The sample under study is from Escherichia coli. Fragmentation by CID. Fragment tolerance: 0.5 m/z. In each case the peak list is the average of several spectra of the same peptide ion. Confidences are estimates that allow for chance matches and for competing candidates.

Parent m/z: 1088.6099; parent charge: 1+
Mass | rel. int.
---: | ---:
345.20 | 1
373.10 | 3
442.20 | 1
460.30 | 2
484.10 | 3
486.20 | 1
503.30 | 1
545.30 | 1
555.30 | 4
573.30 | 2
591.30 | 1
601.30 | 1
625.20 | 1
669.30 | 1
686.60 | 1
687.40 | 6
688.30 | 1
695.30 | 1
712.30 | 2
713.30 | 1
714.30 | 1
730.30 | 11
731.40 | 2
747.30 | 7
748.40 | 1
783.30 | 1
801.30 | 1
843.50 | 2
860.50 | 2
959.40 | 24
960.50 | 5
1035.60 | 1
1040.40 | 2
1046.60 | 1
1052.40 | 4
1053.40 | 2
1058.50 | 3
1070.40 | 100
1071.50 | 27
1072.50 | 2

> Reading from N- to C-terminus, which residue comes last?
Arginine, R.

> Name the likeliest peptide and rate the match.
EVIPFGASLR, secure

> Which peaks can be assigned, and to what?
y7-NH3: 730.30
y7-NH3 iso1: 731.40
y7: 747.30
y7 iso1: 748.40
y8: 860.50
y9: 959.40
y9 iso1: 960.50
precursor-H2O: 1070.40

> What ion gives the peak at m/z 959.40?
The ion y9 gives the peak at m/z 959.40; it corresponds to the last 9 residues (VIPFGASLR), charge 1+.

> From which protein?
2-oxoglutarate dehydrogenase E1 component (sucA, P0AFG3), residues 891 to 900.